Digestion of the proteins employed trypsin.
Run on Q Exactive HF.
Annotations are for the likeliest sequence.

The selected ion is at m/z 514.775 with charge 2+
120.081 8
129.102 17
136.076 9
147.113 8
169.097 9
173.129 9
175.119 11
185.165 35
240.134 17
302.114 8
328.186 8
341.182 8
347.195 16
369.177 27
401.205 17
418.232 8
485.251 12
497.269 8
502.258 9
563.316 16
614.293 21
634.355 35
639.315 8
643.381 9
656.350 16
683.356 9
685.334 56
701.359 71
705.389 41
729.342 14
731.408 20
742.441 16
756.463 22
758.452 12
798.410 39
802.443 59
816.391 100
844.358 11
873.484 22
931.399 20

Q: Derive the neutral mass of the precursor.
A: Result 1027.535 Da; calc: (m/z − 1.00728) × 2.

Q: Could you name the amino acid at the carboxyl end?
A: Lysine [K].

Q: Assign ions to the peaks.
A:
y1	147.113
y3	347.195
y4	418.232
y6	701.359
y7	816.391
b3	328.186
y1-H2O	129.102
y4-NH3	401.205
y5-H2O	497.269
y6-H2O	683.356
a2	185.165
int. PAA	240.134
int. PAAE	369.177

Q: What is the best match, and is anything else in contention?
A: LVDWPAAEK (99%)

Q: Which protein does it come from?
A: superoxide dismutase (PPAR00522_LOCUS19972, A0A7S0VK88, Polytomella parva), residues 260 to 268.